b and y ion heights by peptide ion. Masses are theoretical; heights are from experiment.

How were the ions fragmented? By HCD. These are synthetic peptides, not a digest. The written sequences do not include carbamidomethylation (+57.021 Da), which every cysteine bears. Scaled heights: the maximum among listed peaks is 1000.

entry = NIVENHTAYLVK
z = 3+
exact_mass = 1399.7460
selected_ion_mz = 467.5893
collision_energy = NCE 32
peak_mz | Abund | assignment
----- | ----- | -----
147.1128 | 807 | y1
228.1343 | 321 | b2
246.1812 | 446 | y2
261.6679 | 12 | y4^2+
327.2027 | 34 | b3
347.7103 | 14 | y6^2+
359.2653 | 150 | y3
416.2398 | 256 | y7^2+
456.2453 | 235 | b4
473.2613 | 439 | y8^2+
522.3286 | 174 | y4
537.7825 | 546 | y9^2+
587.3168 | 1000 | y10^2+
593.3657 | 230 | y5
643.8588 | 37 | y11^2+
694.4134 | 382 | y6
831.4723 | 158 | y7
879.4319 | 12 | b8
945.5153 | 145 | y8
1042.4952 | 20 | b9
1074.5579 | 49 | y9
1155.5793 | 5 | b10
//

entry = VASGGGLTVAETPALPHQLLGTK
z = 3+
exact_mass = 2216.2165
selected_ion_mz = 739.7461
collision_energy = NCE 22
peak_mz | Abund | assignment
----- | ----- | -----
147.1128 | 81 | y1
171.1128 | 674 | b2
258.1448 | 204 | b3
305.1819 | 59 | y3
315.1663 | 78 | b4
372.1878 | 214 | b5
418.2660 | 30 | y4
429.2092 | 77 | b6
447.2638 | 245 | y8^2+
503.8058 | 36 | y9^2+
542.2933 | 249 | b7
587.8508 | 396 | y11^2+
638.3746 | 298 | y12^2+
643.3409 | 128 | b8
702.8959 | 171 | y13^2+
738.4145 | 951 | y14^2+
742.4094 | 72 | b9
787.9487 | 527 | y15^2+
838.4725 | 981 | y16^2+
893.5203 | 412 | y8
895.0145 | 167 | y17^2+
923.5253 | 202 | y18^2+
942.4891 | 63 | b11
952.0360 | 174 | y19^2+
980.5468 | 322 | y20^2+
1024.0627 | 1000 | y21^2+
1059.5813 | 170 | y22^2+
1174.6942 | 240 | y11
//

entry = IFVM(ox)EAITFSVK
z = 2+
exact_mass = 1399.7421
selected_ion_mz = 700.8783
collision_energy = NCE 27
peak_mz | Abund | assignment
----- | ----- | -----
147.1128 | 120 | y1
246.1812 | 41 | y2
261.1598 | 974 | b2
333.2133 | 159 | y3
360.2282 | 188 | b3
480.2816 | 115 | y4
507.2636 | 107 | b4
521.2679 | 364 | y9^2+
570.8021 | 912 | y10^2+
581.3293 | 348 | y5
636.3062 | 74 | b5
644.3363 | 451 | y11^2+
694.4134 | 298 | y6
707.3433 | 70 | b6
765.4505 | 412 | y7
894.4931 | 746 | y8
1041.5286 | 1000 | y9
1140.5969 | 806 | y10
1287.6653 | 117 | y11
//

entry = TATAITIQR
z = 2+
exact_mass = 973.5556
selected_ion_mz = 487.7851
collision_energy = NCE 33
peak_mz | Abund | assignment
----- | ----- | -----
173.0921 | 662 | b2
175.1190 | 167 | y1
259.1583 | 7 | y4^2+
274.1397 | 137 | b3
303.1775 | 91 | y2
315.7003 | 34 | y5^2+
345.1768 | 65 | b4
401.7427 | 5 | y7^2+
416.2616 | 188 | y3
458.2609 | 14 | b5
517.3093 | 1000 | y4
559.3086 | 5 | b6
630.3933 | 849 | y5
701.4304 | 602 | y6
802.4781 | 830 | y7
873.5153 | 56 | y8
//

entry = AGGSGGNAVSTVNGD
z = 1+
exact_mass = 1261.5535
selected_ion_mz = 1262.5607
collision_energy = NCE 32
peak_mz | Abund | assignment
----- | ----- | -----
305.1092 | 367 | y3
387.1623 | 464 | b6
501.2052 | 524 | b7
572.2423 | 1000 | b8
671.3107 | 832 | b9
//

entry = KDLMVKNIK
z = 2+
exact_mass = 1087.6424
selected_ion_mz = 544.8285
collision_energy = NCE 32
peak_mz | Abund | assignment
----- | ----- | -----
147.1128 | 552 | y1
244.1292 | 387 | b2
260.1969 | 150 | y2
357.2133 | 245 | b3
358.2122 | 50 | b6^2+
366.7255 | 33 | y6^2+
374.2398 | 305 | y3
415.2336 | 58 | b7^2+
423.2675 | 130 | y7^2+
471.7757 | 37 | b8^2+
480.7810 | 195 | y8^2+
488.2537 | 124 | b4
502.3347 | 420 | y4
587.3221 | 208 | b5
601.4032 | 472 | y5
715.4171 | 128 | b6
732.4437 | 527 | y6
829.4600 | 92 | b7
845.5277 | 677 | y7
942.5441 | 264 | b8
960.5547 | 1000 | y8
//

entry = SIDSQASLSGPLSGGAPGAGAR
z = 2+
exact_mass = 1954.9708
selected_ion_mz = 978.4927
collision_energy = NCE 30
peak_mz | Abund | assignment
----- | ----- | -----
175.1190 | 87 | y1
201.1234 | 121 | b2
246.1561 | 26 | y2
303.1775 | 122 | y3
316.1503 | 171 | b3
374.2146 | 28 | y4
403.1823 | 80 | b4
431.2361 | 39 | y5
528.2889 | 769 | y6
531.2409 | 112 | b5
599.3260 | 100 | y7
602.2780 | 165 | b6
656.3475 | 117 | y8
689.3101 | 117 | b7
713.3689 | 396 | y9
713.3759 | 396 | y17^2+
800.4009 | 319 | y10
802.3941 | 50 | b8
889.4261 | 26 | b9
913.4850 | 48 | y11
946.4476 | 20 | b10
1010.5378 | 500 | y12
1067.5592 | 816 | y13
1154.5913 | 1000 | y14
1156.5845 | 107 | b12
1267.6753 | 240 | y15
1354.7074 | 427 | y16
1425.7445 | 284 | y17
1428.6965 | 32 | b16
1553.8031 | 26 | y18
//

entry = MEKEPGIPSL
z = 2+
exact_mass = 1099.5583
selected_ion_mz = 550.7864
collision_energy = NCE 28
peak_mz | Abund | assignment
----- | ----- | -----
132.1019 | 27 | y1
219.1339 | 78 | y2
261.0904 | 51 | b2
316.1867 | 1000 | y3
336.6547 | 2 | b6^2+
389.1853 | 23 | b3
393.1967 | 13 | b7^2+
429.2708 | 9 | y4
441.7231 | 33 | b8^2+
485.2391 | 24 | b9^2+
486.2922 | 2 | y5
518.2279 | 99 | b4
583.3450 | 65 | y6
615.2807 | 14 | b5
672.3021 | 26 | b6
712.3876 | 7 | y7
785.3862 | 591 | b7
840.4825 | 80 | y8
882.4390 | 4 | b8
969.5251 | 52 | y9
//

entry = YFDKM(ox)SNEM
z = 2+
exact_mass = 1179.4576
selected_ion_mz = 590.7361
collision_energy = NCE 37
peak_mz | Abund | assignment
----- | ----- | -----
150.0583 | 1000 | y1
279.1009 | 61 | y2
311.1390 | 275 | b2
426.1660 | 219 | b3
554.2609 | 90 | b4
701.2963 | 121 | b5
755.3062 | 90 | y6
788.3284 | 319 | b6
870.3332 | 244 | y7
902.3713 | 110 | b7
1017.4016 | 72 | y8
//

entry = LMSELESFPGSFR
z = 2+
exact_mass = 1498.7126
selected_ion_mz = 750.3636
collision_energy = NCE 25
peak_mz | Abund | assignment
----- | ----- | -----
175.1190 | 144 | y1
245.1318 | 280 | b2
322.1874 | 38 | y2
332.1638 | 124 | b3
409.2194 | 21 | y3
461.2065 | 219 | b4
466.2408 | 58 | y4
520.2640 | 26 | y9^2+
563.2936 | 1000 | y5
574.2905 | 97 | b5
628.3013 | 37 | y11^2+
703.3331 | 79 | b6
710.3621 | 334 | y6
790.3651 | 70 | b7
797.3940 | 717 | y7
926.4366 | 785 | y8
937.4335 | 54 | b8
1039.5208 | 398 | y9
1168.5634 | 138 | y10
1255.5953 | 570 | y11
1386.6359 | 25 | y12
//